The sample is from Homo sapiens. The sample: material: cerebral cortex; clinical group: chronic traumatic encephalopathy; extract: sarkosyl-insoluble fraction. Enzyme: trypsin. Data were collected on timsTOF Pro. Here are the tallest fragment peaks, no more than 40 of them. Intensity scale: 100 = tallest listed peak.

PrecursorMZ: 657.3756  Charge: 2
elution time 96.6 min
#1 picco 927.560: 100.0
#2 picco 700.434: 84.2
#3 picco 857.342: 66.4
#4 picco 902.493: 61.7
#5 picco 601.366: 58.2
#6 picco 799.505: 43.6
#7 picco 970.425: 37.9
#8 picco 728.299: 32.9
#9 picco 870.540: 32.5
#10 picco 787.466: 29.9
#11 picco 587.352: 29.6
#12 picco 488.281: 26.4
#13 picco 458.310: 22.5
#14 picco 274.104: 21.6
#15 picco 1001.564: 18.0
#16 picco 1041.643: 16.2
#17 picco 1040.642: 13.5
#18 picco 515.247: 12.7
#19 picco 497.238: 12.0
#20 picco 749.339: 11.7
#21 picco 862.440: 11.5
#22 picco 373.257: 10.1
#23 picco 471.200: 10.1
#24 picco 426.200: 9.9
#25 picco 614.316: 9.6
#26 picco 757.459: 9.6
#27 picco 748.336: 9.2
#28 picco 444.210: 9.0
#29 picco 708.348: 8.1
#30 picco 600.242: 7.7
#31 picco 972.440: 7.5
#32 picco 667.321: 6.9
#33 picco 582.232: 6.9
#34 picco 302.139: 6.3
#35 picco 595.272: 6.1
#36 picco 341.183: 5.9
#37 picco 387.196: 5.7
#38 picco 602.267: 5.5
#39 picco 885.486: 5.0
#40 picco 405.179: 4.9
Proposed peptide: SGELGAVIEGLLR
Confidence in the match: 0.99
Monoisotopic mass: 1312.7351 Da
Mass error: +1.2 ppm
Intensity explained: 47%
Source protein: Intercellular adhesion molecule 5 (ICAM5, Q9UMF0)
Position in protein: 529-541
Taxon: Homo sapiens
Identified fragments: {"927.560": "y9", "700.434": "y6", "799.505": "y7", "870.540": "y8", "587.352": "y5", "458.310": "y4", "274.104": "b3", "1041.643": "y10 13C", "1040.642": "y10", "515.247": "b6", "497.238": "b6-H2O", "426.200": "b5-H2O", "614.316": "b7", "444.210": "b5"}